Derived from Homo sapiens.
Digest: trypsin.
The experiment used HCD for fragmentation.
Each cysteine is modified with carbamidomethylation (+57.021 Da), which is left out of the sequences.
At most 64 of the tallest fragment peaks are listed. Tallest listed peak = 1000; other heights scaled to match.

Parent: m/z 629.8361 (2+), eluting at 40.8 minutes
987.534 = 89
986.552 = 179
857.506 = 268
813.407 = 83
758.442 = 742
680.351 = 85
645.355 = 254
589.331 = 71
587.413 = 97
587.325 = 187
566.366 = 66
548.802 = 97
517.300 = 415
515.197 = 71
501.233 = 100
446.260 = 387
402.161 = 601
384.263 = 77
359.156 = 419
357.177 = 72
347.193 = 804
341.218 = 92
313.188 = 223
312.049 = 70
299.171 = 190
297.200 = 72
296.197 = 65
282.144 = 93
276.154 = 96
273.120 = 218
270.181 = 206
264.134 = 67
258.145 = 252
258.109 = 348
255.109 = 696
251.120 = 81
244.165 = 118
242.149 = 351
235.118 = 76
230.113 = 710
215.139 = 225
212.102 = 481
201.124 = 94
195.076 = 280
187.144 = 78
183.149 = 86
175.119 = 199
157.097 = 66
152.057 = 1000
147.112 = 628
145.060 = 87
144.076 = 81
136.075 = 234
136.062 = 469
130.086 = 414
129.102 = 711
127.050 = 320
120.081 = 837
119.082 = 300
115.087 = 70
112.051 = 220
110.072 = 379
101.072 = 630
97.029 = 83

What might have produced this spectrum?
(carb)-TQEVLQAVAEK
Certainty: almost certain

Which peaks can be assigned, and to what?
347.193 [y(3)]; 758.442 [y(7)]; 129.102 [y(1)-H2O]; 255.109 [b(2)-H2O]; 101.072 [imm. Q]; 147.112 [y(1)]; 402.161 [b(3)]; 517.300 [y(5)]; 130.086 [y(1)-NH3]; 446.260 [y(4)]; 242.149 [int AVA]; 857.506 [y(8)]; 645.355 [y(6)]; 258.145 [y(2)-H2O]; 313.188 [int LQA]; 273.120 [b(2)]; 299.171 [int QAV]; 986.552 [y(9)]; 501.233 [b(4)]; 548.802 [y(10)-H2O 2+]; 276.154 [y(2)]; 341.218 [int VLQ]; 145.060 [b(1)]; 813.407 [b(7)]; 357.177 [int QEV]

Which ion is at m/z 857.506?
The ion y(8) gives the peak at m/z 857.506; it corresponds to the last 8 residues (VLQAVAEK), charge 1+.

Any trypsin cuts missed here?
It has none.

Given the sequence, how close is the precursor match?
Against the calculated m/z of 629.8355, the error is +0.9 ppm.

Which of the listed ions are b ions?
b1, b2, b3, b4 and b7.